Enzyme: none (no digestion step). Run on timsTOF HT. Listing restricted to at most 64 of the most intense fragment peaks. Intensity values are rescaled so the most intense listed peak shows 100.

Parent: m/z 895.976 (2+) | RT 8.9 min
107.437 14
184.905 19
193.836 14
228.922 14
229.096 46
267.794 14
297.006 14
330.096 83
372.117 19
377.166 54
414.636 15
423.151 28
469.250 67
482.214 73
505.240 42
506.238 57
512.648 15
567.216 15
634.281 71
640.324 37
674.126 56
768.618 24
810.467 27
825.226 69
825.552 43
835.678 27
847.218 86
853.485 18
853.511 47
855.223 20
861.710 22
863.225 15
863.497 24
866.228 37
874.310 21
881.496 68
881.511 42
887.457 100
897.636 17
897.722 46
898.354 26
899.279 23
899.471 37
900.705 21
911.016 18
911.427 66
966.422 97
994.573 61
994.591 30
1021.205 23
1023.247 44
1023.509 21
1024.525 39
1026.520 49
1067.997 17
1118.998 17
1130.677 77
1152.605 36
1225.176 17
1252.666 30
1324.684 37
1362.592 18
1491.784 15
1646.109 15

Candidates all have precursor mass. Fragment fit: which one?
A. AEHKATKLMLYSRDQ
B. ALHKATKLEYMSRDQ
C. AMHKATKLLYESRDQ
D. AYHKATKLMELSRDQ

AMHKATKLLYESRDQ, candidate C.

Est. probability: 90%
Fragment ions:
| m/z | ion |
|---|---|
| 887.457 | prec-NH3^2 |
| 634.281 | y5 |
| 881.496 | b8 |
| 853.511 | a8 |
| 505.240 | y4 |
| 640.324 | b6 |
| 994.591 | b9 |
| 1252.666 | y10 |
| 863.497 | b8-H2O |
| 1023.509 | y8 |